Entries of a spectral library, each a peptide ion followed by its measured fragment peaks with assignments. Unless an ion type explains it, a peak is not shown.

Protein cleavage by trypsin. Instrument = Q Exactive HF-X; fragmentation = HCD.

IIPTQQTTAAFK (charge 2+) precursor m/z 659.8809
101.073(5.40) <imm(Q)>
120.083(19.36) <imm(F)>
129.104(25.85) <y1-H2O>
130.088(7.81) <y1-NH3>
147.115(20.37) <y1>
171.115(12.56) <internal PT-CO>
199.110(13.05) <internal PT>
199.183(44.95) <a2>
227.179(13.43) <b2>
294.185(10.37) <y2>
309.159(7.08) <internal PTQ-H2O>
327.170(4.06) <internal PTQ>
438.738(4.45) <y8-H2O 2+>
455.230(4.50) <internal PTQQ>
498.265(3.97) <y9 2+>
537.305(3.97) <y5>
537.790(7.40) <y10-H2O 2+>
538.283(9.42) <y10-NH3 2+>
546.795(100.00) <y10 2+>
638.361(8.05) <y6>
766.422(10.48) <y7>
877.453(5.89) <y8-NH3>
894.480(14.76) <y8>
995.529(13.09) <y9>
1092.580(39.14) <y10>
Posterior probability: 0.99

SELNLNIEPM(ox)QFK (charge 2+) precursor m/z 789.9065
101.073(16.59) <imm(Q)>
120.083(23.78) <imm(F)>
129.104(34.90) <y1-H2O>
130.088(16.64) <y1-NH3>
147.115(24.08) <y1>
189.089(20.85) <a2>
200.142(36.97) <internal LN-CO>
217.085(87.09) <b2>
228.137(63.67) <internal LN>
294.184(11.35) <y2>
330.170(23.14) <b3>
341.222(12.22) <internal LNL>
373.159(9.35) <internal PM(ox)Q>
426.203(11.93) <b4-H2O>
427.190(10.26) <b4-NH3>
444.214(32.96) <b4>
540.271(10.76) <b5-NH3>
557.298(26.06) <b5>
602.336(28.35) <y5-CH4SO>
654.320(11.21) <b6-NH3>
666.337(100.00) <y5>
731.382(14.91) <y6-CH4SO>
777.370(17.12) <y6-H2O>
781.397(9.47) <precursor-NH3 2+>
784.428(10.25) <b7>
795.381(55.50) <y6>
844.471(19.39) <y7-CH4SO>
908.467(35.86) <y7>
958.514(23.52) <y8-CH4SO>
1022.512(59.89) <y8>
1135.602(26.38) <y9>
1249.638(14.20) <y10>
Posterior probability: 0.99

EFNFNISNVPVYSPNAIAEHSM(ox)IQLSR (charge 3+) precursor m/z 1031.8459
120.082(7.21) <imm(F)>
136.078(11.32) <imm(Y)>
175.121(11.94) <y1>
197.131(6.38) <internal VP>
262.122(11.15) <internal FN>
277.121(5.29) <b2>
360.195(5.27) <internal PVY>
373.155(19.57) <b3-H2O>
376.167(5.58) <internal NFN>
391.166(14.99) <b3>
447.229(7.39) <internal PVYS>
503.299(5.22) <y4>
520.227(7.21) <b4-H2O>
635.254(5.66) <b5-NH3>
652.279(7.42) <b5>
747.359(12.87) <b6-H2O>
748.343(10.45) <b6-NH3>
765.366(11.02) <b6>
791.915(14.79) <y14 2+>
835.430(14.86) <y15 2+>
916.962(14.66) <y16 2+>
983.026(26.15) <y18-CH4SO 2+>
987.508(7.03) <y8>
1006.517(7.21) <y18-NH3 2+>
1015.024(100.00) <y18 2+>
1047.502(7.95) <b9-H2O>
1048.491(9.25) <b9-NH3>
1064.559(11.77) <y19 2+>
1065.516(12.32) <b9>
1116.557(5.20) <y9>
1121.589(7.54) <y20 2+>
1133.101(6.67) <y21-CH4SO 2+>
1165.104(24.65) <y21 2+>
1187.596(10.57) <y10>
1582.827(8.45) <y14>
Posterior probability: 0.90

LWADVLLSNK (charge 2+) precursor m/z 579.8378
129.104(29.79) <y1-H2O>
130.088(14.56) <y1-NH3>
147.115(24.95) <y1>
159.094(60.16) <imm(W)>
272.179(58.94) <a2>
300.174(47.58) <b2>
348.192(29.93) <y3>
399.230(19.73) <internal ADVL>
461.277(21.85) <y4>
574.363(17.11) <y5>
673.435(12.41) <y6>
788.461(24.35) <y7>
859.498(100.00) <y8>
Posterior probability: 0.99

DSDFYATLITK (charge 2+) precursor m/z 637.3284
120.082(70.41) <imm(F)>
129.104(14.17) <y1-H2O>
130.088(7.09) <y1-NH3>
136.077(23.96) <imm(Y)>
147.115(18.36) <y1>
175.074(57.67) <a2>
185.058(51.86) <b2-H2O>
187.146(16.32) <internal TL-CO>
203.069(41.77) <b2>
215.142(11.04) <internal TL>
230.153(6.10) <y2-H2O>
235.111(33.54) <internal YA>
248.163(45.83) <y2>
263.106(10.69) <internal DF>
268.169(14.98) <internal ATL-H2O>
286.180(8.17) <internal ATL>
300.086(87.30) <b3-H2O>
318.097(100.00) <b3>
336.159(8.45) <internal YAT>
361.248(28.17) <y3>
399.267(6.02) <internal ATLI>
426.171(5.58) <internal DFY>
449.247(10.55) <internal YATL>
465.164(11.10) <b4>
474.334(17.44) <y4>
575.384(30.25) <y5>
646.422(83.64) <y6>
809.486(94.58) <y7>
956.557(28.93) <y8>
1071.585(18.14) <y9>
Posterior probability: 0.99